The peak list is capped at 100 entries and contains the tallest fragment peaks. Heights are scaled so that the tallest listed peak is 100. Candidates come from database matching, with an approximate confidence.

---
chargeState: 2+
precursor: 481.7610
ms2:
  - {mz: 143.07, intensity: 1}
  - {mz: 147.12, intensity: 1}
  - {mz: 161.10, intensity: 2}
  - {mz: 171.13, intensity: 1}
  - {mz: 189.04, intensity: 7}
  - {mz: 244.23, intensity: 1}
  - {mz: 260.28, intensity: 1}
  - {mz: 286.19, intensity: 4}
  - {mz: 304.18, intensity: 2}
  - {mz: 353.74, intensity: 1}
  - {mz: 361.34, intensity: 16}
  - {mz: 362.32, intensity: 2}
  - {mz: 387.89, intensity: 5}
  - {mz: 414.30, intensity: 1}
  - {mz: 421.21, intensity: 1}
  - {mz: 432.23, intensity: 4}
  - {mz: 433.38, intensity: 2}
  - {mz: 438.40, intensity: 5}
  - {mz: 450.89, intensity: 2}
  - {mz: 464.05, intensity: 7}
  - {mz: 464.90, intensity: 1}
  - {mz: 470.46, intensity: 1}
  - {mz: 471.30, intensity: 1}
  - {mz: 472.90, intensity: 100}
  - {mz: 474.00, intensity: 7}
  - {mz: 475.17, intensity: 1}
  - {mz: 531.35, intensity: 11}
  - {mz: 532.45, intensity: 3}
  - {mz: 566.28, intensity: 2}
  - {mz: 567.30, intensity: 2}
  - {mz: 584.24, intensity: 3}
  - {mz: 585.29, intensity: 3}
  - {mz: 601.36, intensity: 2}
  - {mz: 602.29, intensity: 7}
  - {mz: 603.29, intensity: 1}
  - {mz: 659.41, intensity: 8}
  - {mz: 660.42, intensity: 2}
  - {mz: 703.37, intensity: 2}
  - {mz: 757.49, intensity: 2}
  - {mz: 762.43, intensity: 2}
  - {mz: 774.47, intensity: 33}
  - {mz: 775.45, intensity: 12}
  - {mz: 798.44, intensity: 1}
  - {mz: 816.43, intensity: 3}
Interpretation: STDQGITLK [confident, 99%]
PTMs: none; Calculated monoisotopic mass: 961.5080 Da; Mass error: -0.6 ppm; Backbone bonds with an ion: 6 of 8; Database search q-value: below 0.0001; Stretches of unproven order: G5-I6, T7-L8
Identified fragments:
* 161.10 = a2
* 189.04 = b2
* 286.19 = b3-H2O
* 304.18 = b3
* 361.34 = y3
* 362.32 = y3 M+1
* 387.89 = y7++
* 432.23 = b4
* 433.38 = b4 M+1
* 438.40 = y8++
* 472.90 = precursor-H2O++
* 531.35 = y5
* 532.45 = y5 M+1
* 584.24 = b6-H2O
* 585.29 = b6-NH3
* 602.29 = b6
* 603.29 = b6 M+1
* 659.41 = y6
* 660.42 = y6 M+1
* 774.47 = y7
* 775.45 = y7 M+1
* 816.43 = b8

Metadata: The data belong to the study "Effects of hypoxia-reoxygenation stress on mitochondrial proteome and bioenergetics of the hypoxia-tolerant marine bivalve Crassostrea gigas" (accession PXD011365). The biological material was derived from Magallana gigas. Sample conditions: material: gill mitochondria; extract: phosphoprotein-enriched mitochondrial proteins. Cleaved with trypsin. Fragment tolerance: 0.5 m/z.